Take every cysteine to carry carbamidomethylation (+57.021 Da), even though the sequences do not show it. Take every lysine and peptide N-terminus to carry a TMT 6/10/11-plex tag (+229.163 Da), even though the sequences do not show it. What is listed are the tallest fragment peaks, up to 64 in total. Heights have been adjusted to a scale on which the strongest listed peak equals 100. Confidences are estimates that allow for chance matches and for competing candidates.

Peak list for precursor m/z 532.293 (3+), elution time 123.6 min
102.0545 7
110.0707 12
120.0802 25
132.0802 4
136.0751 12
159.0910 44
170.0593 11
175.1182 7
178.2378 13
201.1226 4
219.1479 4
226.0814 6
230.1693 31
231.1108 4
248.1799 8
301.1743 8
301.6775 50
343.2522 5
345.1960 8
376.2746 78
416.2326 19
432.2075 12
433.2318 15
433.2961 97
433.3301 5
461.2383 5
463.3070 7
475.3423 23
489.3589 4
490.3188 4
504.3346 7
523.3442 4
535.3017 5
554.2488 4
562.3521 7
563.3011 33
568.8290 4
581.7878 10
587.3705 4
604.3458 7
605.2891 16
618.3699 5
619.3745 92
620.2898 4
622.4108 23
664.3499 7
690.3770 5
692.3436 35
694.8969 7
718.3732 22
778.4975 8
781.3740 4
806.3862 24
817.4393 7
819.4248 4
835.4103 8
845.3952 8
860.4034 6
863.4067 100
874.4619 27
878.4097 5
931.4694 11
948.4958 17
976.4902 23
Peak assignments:
376.2746	y1
433.2961	y2
619.3745	y3
345.1960	b1
416.2326	b2
563.3011	b3
692.3436	b4
806.3862	b5
863.4067	b6
976.4902	b7
301.6775	y3-NH3(2+)
845.3952	b6-H2O
535.3017	a3
664.3499	a4
835.4103	a6
948.4958	a7
102.0545	imm(E)
120.0802	imm(F)
159.0910	imm(W)
230.1693	intact tag
Peptide call: DAFENGLWGK (confident)
Molecular formula: C68[13C]8H113N15[15N]2O20
Intensity explained: 66%
Backbone bonds with an ion: 9 of 9
From protein: 10-formyltetrahydrofolate dehydrogenase (ALDH1L1, A0ABI7XFW3)
Residues: 470-479
Organism: Felis catus
Neutral mass: 1593.857 Da

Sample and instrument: In terms of species, the sample is from Felis catus. Sample details: material: kidney cortex. Proteolysis was carried out with trypsin. Which instrument? Orbitrap Fusion Lumos.